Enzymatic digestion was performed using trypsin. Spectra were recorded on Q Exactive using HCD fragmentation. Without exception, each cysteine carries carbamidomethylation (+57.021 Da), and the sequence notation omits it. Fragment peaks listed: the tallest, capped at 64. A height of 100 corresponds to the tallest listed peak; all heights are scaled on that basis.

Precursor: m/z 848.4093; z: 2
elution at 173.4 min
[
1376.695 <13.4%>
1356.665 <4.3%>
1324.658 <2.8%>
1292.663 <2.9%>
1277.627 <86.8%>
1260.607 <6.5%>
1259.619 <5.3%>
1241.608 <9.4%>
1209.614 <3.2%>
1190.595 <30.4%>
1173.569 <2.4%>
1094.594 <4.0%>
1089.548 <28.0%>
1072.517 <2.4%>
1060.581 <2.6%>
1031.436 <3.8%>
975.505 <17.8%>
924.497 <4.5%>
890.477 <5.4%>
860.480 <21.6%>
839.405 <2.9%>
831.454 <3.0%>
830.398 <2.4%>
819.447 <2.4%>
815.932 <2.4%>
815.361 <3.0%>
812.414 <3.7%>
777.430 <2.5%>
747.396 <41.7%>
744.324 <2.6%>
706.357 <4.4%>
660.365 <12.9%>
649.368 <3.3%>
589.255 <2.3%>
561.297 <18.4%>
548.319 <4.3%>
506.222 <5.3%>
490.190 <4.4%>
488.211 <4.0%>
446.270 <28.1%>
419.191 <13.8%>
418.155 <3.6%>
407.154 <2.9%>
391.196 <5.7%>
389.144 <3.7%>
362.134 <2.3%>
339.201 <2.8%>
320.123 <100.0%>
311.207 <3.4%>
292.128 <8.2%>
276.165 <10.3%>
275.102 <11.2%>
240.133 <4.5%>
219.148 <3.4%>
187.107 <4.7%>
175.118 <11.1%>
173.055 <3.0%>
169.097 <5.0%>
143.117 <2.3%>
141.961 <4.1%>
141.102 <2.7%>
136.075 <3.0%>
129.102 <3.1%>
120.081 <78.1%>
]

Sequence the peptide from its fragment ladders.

For precursor m/z 848.4093 and charge 2+: neutral mass 1694.804 Da.

y series, C-terminal residue first, counted from water plus a proton (19.018):
y1 175.118: +156.100 = R
y2 276.165: +101.047 = T
y4 446.270: +170.105 = a gap (could be A + V, or G + L/I, in either order)
y5 561.297: +115.027 = D
y6 660.365: +99.068 = V
y7 747.396: +87.031 = S
y8 860.480: +113.084 = L/I
y9 975.505: +115.025 = D
y10 1089.548: +114.043 = N
y11 1190.595: +101.047 = T
y12 1277.627: +87.032 = S
y13 1376.695: +99.068 = V
Difference between MH+ and the last y ion: 319.12 = residues left unassigned

b series read N-terminus first; origin at a proton (1.007):
b2 173.055: +172.048 = a gap (could be D + G, in either order)
b3 320.123: +147.068 = F
b4 419.191: +99.068 = V
b5 506.222: +87.031 = S

Together the steps give <172.048>FVSTNDLSVD<170.105>TR, with each open stretch written as its mass. L stands for leucine or isoleucine, which have the same mass.

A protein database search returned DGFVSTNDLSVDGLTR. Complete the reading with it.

- DG: calculated 172.048, observed 172.048
- GL: calculated 170.106, observed 170.105
Peptide mass: 1694.811 Da (calculated).

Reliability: 0.99
Identified fragments:
- 120.081: immonium F
- 169.097: VS-H2O internal
- 173.055: b2
- 175.118: y1
- 187.107: VS internal
- 276.165: y2
- 292.128: a3
- 320.123: b3
- 391.196: a4
- 418.155: STND internal
- 419.191: b4
- 446.270: y4
- 488.211: b5-H2O
- 506.222: b5
- 561.297: y5
- 589.255: b6-H2O
- 660.365: y6
- 747.396: y7
- 839.405: precursor-H2O^2+
- 860.480: y8
- 975.505: y9
- 1072.517: y10-NH3
- 1089.548: y10
- 1173.569: y11-NH3
- 1190.595: y11
- 1259.619: y12-H2O
- 1260.607: y12-NH3
- 1277.627: y12
- 1376.695: y13